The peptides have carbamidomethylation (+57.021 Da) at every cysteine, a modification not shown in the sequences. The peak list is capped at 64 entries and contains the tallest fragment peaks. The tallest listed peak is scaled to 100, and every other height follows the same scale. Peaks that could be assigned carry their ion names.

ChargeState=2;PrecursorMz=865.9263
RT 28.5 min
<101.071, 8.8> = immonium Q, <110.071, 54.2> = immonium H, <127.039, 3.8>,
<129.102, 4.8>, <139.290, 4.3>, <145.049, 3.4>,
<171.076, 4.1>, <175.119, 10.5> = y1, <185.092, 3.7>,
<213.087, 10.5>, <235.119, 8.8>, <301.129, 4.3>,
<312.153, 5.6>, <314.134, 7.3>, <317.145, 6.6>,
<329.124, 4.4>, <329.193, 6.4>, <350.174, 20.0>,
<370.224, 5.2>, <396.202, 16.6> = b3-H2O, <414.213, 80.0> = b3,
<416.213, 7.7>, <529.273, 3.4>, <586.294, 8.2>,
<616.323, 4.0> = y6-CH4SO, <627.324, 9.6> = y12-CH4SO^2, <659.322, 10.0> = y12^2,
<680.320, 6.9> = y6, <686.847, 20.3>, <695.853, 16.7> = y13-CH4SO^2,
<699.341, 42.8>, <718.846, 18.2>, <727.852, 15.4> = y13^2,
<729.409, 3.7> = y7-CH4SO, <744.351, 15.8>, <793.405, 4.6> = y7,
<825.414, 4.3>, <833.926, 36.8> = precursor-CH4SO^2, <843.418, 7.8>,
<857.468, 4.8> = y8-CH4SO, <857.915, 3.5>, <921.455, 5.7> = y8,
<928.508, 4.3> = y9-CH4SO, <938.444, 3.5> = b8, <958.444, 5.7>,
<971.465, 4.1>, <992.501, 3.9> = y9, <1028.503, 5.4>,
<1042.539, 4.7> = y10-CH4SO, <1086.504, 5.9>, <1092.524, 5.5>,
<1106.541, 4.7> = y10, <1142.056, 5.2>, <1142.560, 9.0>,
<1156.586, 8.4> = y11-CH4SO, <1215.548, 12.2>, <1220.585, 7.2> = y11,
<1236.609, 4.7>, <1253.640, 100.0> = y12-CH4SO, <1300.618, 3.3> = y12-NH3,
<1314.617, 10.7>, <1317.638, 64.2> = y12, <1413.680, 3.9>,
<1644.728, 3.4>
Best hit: LYHPNNAQLGM[Oxidation]AVMR
Match probability: 60%
Other contenders: LYHPNNAQLGMAVM[Oxidation]R, probability 40%
Taxon: Homo sapiens
Measured neutral mass: 1729.838 Da

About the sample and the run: The sample was prepared from Homo sapiens. Sample details: material: right atrium biopsy; clinical group: mitral valve regurgitation; fraction: 5. Digestion: trypsin. The fragmentation method was HCD, and the measurements were made on Q Exactive.